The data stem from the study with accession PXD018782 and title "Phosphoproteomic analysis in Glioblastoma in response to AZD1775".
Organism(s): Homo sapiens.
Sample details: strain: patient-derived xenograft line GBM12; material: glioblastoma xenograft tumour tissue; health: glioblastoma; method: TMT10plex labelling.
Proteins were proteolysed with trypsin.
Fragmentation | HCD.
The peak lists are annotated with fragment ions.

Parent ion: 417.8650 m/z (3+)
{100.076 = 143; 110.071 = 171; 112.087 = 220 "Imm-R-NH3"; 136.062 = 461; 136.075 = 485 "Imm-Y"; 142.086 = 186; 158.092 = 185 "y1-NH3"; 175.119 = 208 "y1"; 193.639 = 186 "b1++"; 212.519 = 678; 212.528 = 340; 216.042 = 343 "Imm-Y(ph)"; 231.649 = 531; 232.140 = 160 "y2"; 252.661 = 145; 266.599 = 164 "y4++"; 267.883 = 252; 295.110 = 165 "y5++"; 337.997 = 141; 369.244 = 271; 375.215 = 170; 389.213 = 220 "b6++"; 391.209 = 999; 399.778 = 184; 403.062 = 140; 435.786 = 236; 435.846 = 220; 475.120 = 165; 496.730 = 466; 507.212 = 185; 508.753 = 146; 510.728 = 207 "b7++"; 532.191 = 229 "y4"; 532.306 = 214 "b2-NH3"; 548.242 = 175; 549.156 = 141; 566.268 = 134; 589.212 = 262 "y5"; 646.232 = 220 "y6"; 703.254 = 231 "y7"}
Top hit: [TMT6plex]-RYGGGGY[Phospho]GR
P(correct): 99%
Formula: C48[13C]4H80N16[15N]O17P | Monoisotopic mass: 1250.5760 Da | Explained intensity: 36% | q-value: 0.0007 | Source protein: Serine/arginine-rich splicing factor 2 (SRSF2, Q01130) | Position in protein: 109-117 | Organism: Homo sapiens | Stretches of unproven order: none